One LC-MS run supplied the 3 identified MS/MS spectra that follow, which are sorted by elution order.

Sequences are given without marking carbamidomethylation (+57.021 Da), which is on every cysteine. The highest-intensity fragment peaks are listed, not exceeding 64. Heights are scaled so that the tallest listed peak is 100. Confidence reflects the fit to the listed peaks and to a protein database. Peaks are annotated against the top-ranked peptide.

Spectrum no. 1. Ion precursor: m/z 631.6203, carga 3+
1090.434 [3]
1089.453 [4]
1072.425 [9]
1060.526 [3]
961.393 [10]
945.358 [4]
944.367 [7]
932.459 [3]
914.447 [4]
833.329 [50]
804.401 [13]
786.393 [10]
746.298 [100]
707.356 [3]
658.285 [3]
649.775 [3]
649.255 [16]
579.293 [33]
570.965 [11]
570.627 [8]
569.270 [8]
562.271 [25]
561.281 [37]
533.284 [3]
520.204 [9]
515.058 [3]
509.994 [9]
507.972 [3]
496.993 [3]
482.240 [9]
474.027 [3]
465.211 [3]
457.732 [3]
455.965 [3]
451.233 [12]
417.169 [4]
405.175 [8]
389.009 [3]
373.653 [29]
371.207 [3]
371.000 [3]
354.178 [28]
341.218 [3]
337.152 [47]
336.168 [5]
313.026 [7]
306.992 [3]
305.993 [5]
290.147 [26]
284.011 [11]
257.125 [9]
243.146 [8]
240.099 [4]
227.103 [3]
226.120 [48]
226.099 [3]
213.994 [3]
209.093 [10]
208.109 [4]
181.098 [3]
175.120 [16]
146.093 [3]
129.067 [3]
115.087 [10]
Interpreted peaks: 175.120 -> y1 +R, 290.147 -> y2 +D, 405.175 -> y3 +D, 520.204 -> y4 +D, 649.255 -> y5 +E, 746.298 -> y6 +P, 373.653 -> y6 2+, 833.329 -> y7 +S, 417.169 -> y7 2+, 961.393 -> y8 +Q, 1089.453 -> y9 +Q, 226.120 -> b2 +QP, 354.178 -> b3 +Q, 451.233 -> b4 +P, 579.293 -> b5 +Q, 804.401 -> b7 +PQ, 932.459 -> b8 +Q, 1060.526 -> b9 +Q, 944.367 -> y8-NH3, 1072.425 -> y9-NH3, 208.109 -> b2-H2O, 209.093 -> b2-NH3, 336.168 -> b3-H2O, 337.152 -> b3-NH3, 561.281 -> b5-H2O, 562.271 -> b5-NH3, 786.393 -> b7-H2O, 914.447 -> b8-H2O, 227.103 -> internal PE, 257.125 -> internal QQ, 482.240 -> internal QPQQ, 569.270 -> internal PQQQS, 707.356 -> internal PQPQQQ
Match: QPQPQPQQQSPEDDDR
Reliability: very high
Chemical formula: C76H117N25O32

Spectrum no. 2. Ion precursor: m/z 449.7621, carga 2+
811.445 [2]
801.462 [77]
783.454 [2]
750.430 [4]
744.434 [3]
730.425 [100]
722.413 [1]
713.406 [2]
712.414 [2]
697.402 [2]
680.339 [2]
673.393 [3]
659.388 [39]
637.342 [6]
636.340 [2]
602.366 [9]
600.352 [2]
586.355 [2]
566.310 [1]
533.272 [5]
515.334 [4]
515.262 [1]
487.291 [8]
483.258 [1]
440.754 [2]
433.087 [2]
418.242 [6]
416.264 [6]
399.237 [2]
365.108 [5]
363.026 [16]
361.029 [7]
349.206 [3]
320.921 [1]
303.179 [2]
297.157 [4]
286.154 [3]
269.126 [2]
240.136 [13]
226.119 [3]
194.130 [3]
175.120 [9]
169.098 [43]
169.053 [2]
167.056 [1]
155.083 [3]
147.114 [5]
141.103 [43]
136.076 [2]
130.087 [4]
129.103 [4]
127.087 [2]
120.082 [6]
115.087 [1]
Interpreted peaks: 175.120 -> y1 +R, 303.179 -> y2 +Q, 416.264 -> y3 +L, 515.334 -> y4 +V, 602.366 -> y5 +S, 659.388 -> y6 +G, 730.425 -> y7 +A, 801.462 -> y8 +A, 169.098 -> b2 +PA, 240.136 -> b3 +A, 297.157 -> b4 +G, 483.258 -> b6 +SV, 286.154 -> y2-NH3, 399.237 -> y3-NH3, 712.414 -> y7-H2O, 783.454 -> y8-H2O, 141.103 -> a2, 440.754 -> parent-H2O 2+
Match: PAAGSVLQR
Reliability: very high
Chemical formula: C38H67N13O12

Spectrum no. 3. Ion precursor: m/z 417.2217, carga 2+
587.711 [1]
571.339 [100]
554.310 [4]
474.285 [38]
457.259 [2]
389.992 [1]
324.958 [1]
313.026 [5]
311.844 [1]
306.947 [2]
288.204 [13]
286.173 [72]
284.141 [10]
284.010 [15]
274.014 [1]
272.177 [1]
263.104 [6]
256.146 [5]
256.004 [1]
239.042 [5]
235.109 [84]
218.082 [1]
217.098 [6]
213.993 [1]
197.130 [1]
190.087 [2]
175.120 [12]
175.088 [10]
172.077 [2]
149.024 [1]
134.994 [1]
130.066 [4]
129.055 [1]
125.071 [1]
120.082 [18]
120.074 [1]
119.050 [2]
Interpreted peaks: 175.120 -> y1 +R, 288.204 -> y2 +L, 474.285 -> y3 +W, 571.339 -> y4 +P, 286.173 -> y4 2+, 263.104 -> b2 +DF, 457.259 -> y3-NH3, 554.310 -> y4-NH3, 235.109 -> a2, 256.146 -> internal PW-CO, 284.141 -> internal PW, 120.082 -> immonium F
Match: DFPWLR
Reliability: high
Chemical formula: C41H56N10O9

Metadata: Source organism: Homo sapiens. MS/MS fragmentation: HCD.